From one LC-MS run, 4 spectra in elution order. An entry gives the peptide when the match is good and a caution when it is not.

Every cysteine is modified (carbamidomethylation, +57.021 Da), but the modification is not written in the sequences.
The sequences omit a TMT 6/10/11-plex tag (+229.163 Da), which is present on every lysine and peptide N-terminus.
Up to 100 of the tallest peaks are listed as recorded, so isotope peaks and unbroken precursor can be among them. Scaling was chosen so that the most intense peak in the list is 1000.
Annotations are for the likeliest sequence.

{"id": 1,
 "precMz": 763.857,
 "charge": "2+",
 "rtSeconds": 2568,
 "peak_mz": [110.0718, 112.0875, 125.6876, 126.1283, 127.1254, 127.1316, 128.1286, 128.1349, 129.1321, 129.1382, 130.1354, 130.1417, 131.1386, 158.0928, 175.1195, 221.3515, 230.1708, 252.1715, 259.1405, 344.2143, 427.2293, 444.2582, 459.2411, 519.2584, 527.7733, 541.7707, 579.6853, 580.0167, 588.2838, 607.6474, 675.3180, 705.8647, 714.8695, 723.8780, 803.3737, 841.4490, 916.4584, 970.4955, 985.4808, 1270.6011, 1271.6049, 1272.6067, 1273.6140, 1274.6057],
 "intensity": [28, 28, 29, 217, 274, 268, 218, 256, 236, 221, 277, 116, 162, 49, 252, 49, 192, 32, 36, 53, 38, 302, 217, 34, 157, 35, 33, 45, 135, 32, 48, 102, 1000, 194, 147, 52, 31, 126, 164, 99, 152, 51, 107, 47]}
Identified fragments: 175.1195 y(1) +R, 444.2582 y(4) +PAT, 344.2143 b(1) +N, 459.2411 b(2) +D, 588.2838 b(3) +E, 675.3180 b(4) +S, 803.3737 b(5) +Q, 916.4584 b(6) +L, 158.0928 y(1)-NH3, 259.1405 y(2)-NH3, 427.2293 y(4)-NH3, 841.4490 y(8)-H3PO4, 970.4955 y(9)-H3PO4, 985.4808 b(7)-H3PO4, 714.8695 p-H3PO4++, 112.0875 immonium R-NH3, 230.1708 cleaved tag, 126.1283 reporter, 127.1254 reporter, 127.1316 reporter, 128.1286 reporter, 128.1349 reporter, 129.1321 reporter, 129.1382 reporter, 130.1354 reporter, 130.1417 reporter, 131.1386 reporter
What it could be:
* NDESQLS(+79.97)PATR	0.99

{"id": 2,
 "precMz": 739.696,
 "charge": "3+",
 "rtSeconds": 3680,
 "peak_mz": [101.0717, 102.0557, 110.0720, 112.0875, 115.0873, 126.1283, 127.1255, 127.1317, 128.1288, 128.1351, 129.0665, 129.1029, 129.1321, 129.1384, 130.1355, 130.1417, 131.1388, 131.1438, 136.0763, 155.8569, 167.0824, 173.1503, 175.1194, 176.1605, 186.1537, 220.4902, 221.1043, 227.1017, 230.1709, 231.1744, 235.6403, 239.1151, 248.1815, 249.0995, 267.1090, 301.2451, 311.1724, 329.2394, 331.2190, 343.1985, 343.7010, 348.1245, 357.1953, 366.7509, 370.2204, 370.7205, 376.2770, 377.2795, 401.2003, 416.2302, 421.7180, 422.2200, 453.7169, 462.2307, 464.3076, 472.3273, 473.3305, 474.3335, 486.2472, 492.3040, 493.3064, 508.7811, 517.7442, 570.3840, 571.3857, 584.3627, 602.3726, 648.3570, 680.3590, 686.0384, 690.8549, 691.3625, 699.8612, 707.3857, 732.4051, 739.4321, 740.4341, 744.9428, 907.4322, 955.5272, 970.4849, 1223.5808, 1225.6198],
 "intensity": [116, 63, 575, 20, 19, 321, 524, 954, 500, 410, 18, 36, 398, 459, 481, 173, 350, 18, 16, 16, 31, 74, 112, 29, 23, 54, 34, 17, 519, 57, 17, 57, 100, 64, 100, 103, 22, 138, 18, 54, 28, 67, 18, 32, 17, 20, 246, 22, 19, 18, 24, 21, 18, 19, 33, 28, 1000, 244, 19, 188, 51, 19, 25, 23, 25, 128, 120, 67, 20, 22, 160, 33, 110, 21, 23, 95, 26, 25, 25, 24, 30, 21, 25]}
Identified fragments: 376.2770 y(1) +K, 473.3305 y(2) +P, 602.3726 y(3) +E, 370.2204 y(4)++ +H, 517.7442 y(6)++ +S(+79.97)Q, 329.2394 b(1) +V, 492.3040 b(2) +Y, 584.3627 y(3)-H2O, 648.3570 b(4)-H2O, 301.2451 a(1), 464.3076 a(2), 227.1017 int(EP), 239.1151 int(HE-CO), 249.0995 int(HE-H2O), 267.1090 int(HE), 101.0717 immonium Q, 102.0557 immonium E, 110.0720 immonium H, 136.0763 immonium Y, 230.1709 cleaved tag, 126.1283 reporter, 127.1255 reporter, 127.1317 reporter, 128.1288 reporter, 128.1351 reporter, 129.1321 reporter, 129.1384 reporter, 130.1355 reporter, 130.1417 reporter, 131.1388 reporter, 131.1438 reporter, 231.1744 cleaved tag iso1, 377.2795 y(1) iso1, 474.3335 y(2) iso1, 493.3064 b(2) iso1
What it could be:
* VYSSM(+15.99)EQLS(+79.97)QHEPK	0.65
* VYSS(+79.97)M(+15.99)EQLSQHEPK	0.25
* VYS(+79.97)SM(+15.99)EQLSQHEPK	0.10
Same sequence; the site is what is uncertain.

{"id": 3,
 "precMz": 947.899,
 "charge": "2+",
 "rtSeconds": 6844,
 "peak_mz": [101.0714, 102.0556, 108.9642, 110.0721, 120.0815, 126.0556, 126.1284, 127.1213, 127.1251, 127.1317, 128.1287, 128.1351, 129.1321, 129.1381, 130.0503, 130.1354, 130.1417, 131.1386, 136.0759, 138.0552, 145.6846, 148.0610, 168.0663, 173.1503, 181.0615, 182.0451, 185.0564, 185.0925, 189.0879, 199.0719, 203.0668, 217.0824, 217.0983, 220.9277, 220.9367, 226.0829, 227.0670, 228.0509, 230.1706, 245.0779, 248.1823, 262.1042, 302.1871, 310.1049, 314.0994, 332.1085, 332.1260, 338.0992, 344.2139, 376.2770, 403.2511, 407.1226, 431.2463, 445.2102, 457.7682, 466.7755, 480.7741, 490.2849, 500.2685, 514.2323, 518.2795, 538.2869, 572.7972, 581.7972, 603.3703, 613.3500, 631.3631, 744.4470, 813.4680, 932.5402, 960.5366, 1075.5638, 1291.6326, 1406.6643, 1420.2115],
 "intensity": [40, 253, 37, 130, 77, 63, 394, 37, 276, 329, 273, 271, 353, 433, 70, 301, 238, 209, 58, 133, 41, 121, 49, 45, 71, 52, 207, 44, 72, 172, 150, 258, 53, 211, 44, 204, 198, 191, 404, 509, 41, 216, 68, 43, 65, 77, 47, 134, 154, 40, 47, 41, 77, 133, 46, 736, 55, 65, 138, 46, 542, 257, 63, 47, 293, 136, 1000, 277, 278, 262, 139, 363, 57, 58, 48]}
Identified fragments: 148.0610 y(1) +E, 262.1042 y(2) +N, 344.2139 b(1) +N, 431.2463 b(2) +S, 518.2795 b(3) +S, 631.3631 b(4) +L, 744.4470 b(5) +L, 130.0503 y(1)-H2O, 245.0779 y(2)-NH3, 500.2685 b(3)-H2O, 613.3500 b(4)-H2O, 813.4680 b(6)-H3PO4, 960.5366 b(7)-H3PO4, 1075.5638 b(8)-H3PO4, 1291.6326 b(10)-H3PO4, 1406.6643 b(11)-H3PO4, 403.2511 a(2), 490.2849 a(3), 603.3703 a(4), 185.0564 int(DS-H2O), 189.0879 int(SE-CO), 199.0719 int(SE-H2O), 203.0668 int(DS), 217.0824 int(SE), 314.0994 int(DSE-H2O), 332.1085 int(DSE), 102.0556 immonium E, 120.0815 immonium F, 230.1706 cleaved tag, 126.1284 reporter, 127.1213 reporter, 127.1251 reporter, 127.1317 reporter, 128.1287 reporter, 128.1351 reporter, 129.1321 reporter, 129.1381 reporter, 130.1354 reporter, 130.1417 reporter, 131.1386 reporter
What it could be:
* NSSLLS(+79.97)FDSEDENE	0.99

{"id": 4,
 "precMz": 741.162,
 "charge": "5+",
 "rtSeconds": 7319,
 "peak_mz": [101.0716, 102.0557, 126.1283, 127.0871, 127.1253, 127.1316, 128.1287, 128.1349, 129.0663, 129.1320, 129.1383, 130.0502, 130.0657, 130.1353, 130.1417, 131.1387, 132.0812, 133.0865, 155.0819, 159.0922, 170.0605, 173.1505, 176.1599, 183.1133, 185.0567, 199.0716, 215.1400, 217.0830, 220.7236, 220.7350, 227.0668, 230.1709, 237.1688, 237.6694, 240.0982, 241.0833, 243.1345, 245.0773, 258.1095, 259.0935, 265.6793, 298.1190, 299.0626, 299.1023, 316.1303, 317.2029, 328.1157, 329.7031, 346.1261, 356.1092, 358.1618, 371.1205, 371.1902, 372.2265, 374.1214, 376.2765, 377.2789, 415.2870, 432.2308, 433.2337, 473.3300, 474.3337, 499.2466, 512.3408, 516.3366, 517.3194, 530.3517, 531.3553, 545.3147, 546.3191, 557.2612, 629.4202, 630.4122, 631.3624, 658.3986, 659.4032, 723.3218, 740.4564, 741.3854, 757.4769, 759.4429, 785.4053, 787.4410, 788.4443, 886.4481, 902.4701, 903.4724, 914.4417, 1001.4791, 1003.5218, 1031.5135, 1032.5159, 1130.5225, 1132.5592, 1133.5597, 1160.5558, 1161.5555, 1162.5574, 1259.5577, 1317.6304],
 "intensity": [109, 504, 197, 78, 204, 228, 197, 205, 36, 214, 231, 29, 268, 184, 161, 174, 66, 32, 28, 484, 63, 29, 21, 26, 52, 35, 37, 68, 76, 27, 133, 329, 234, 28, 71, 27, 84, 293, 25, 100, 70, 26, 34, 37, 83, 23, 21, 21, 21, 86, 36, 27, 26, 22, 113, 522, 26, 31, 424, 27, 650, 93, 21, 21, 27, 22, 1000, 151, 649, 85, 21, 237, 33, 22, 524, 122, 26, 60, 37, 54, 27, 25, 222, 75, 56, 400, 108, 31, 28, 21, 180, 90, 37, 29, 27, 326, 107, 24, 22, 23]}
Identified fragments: 376.2765 y(1) +K, 473.3300 y(2) +P, 237.1688 y(2)++, 530.3517 y(3) +G, 265.6793 y(3)++, 629.4202 y(4) +V, 757.4769 y(5) +Q, 317.2029 b(1) +S, 432.2308 b(2) +D, 545.3147 b(3) +L, 658.3986 b(4) +I, 787.4410 b(5) +E, 902.4701 b(6) +D, 1031.5135 b(7) +E, 1160.5558 b(8) +E, 512.3408 y(3)-H2O, 517.3194 a(3), 759.4429 a(5), 1003.5218 a(7), 1132.5592 a(8), 127.0871 int(GP-CO), 155.0819 int(GP), 199.0716 int(DT-H2O), 215.1400 int(IE-CO), 217.0830 int(DT), 227.0668 int(ED-H2O), 240.0982 int(EQ-H2O), 241.0833 int(EE-H2O), 243.1345 int(IE), 245.0773 int(ED), 258.1095 int(EQ), 259.0935 int(EE), 298.1190 int(EW-H2O), 316.1303 int(EW), 328.1157 int(EDT-H2O), 346.1261 int(EDT), 356.1092 int(EDE-H2O), 358.1618 int(IED), 374.1214 int(EDE), 415.2870 int(GK), 516.3366 int(TGK), 631.3624 int(DTGK), 101.0716 immonium Q, 102.0557 immonium E, 159.0922 immonium W, 230.1709 cleaved tag, 126.1283 reporter, 127.1253 reporter, 127.1316 reporter, 128.1287 reporter, 128.1349 reporter, 129.1320 reporter, 129.1383 reporter, 130.1353 reporter, 130.1417 reporter, 131.1387 reporter, 237.6694 y(2)++ iso1, 377.2789 y(1) iso1, 433.2337 b(2) iso1, 474.3337 y(2) iso1, 531.3553 y(3) iso1, 546.3191 b(3) iso1, 659.4032 b(4) iso1, 788.4443 b(5) iso1, 903.4724 b(6) iso1, 1032.5159 b(7) iso1, 1133.5597 a(8) iso1, 1161.5555 b(8) iso1, 1162.5574 b(8) iso2
What it could be:
* SDLIEDEELEDTGKGS(+79.97)EDEWEQVGPK	0.60
* SDLIEDEELEDT(+79.97)GKGSEDEWEQVGPK	0.35
Same sequence; the site is what is uncertain.

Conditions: Taxonomy: Mus musculus. The sample: method: TMT labelled, phosphopeptide enrichment, LC-MS/MS. Enzymatic digestion was performed using trypsin. Note that fragmentation was by HCD.